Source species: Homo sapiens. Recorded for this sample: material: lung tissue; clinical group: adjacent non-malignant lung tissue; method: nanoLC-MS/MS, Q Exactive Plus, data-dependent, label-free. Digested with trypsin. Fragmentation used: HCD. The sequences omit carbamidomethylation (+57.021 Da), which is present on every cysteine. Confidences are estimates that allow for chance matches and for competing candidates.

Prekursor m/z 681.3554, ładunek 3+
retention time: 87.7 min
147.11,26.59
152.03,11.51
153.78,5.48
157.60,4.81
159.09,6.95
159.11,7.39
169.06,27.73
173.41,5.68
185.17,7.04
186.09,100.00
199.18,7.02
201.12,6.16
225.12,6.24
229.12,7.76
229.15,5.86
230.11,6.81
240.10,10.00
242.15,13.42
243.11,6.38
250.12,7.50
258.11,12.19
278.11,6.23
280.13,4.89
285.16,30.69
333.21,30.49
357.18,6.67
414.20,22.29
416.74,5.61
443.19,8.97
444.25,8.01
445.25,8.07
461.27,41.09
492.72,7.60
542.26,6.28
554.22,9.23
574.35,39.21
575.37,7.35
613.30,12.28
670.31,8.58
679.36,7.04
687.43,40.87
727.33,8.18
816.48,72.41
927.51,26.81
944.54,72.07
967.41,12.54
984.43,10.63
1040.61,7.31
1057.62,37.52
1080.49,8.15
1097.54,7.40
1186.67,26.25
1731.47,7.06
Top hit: GQVEQANQELQELIQSVK with an M+1 precursor (90%)
Mods: none; Monoisotopic mass: 2040.0487 Da; Bonds covered: 15 of 17; Precursor neutral mass: 2041.044 Da (M+1 peak); Residues whose order the peaks leave open: G1-Q2, S16-V17
Peak identities:
mz,ion
147.11,y1+
333.21,y3+
461.27,y4+
574.35,y5+
687.43,y6+
816.48,y7+
944.54,y8+
1057.62,y9+
1186.67,y10+
186.09,b2+
285.16,b3+
414.20,b4+
542.26,b5+
613.30,b6+
727.33,b7+
984.43,b9+
229.15,y2-NH3+
444.25,y4-NH3+
927.51,y8-NH3+
1040.61,y9-NH3+
169.06,b2-NH3+
967.41,b9-NH3+
1080.49,b10-NH3+
201.12,VE-CO internal
229.12,VE internal
240.10,EQ-H2O internal
242.15,LQ internal
243.11,NQ internal
258.11,EQ internal
357.18,QVE internal
443.19,EQAN internal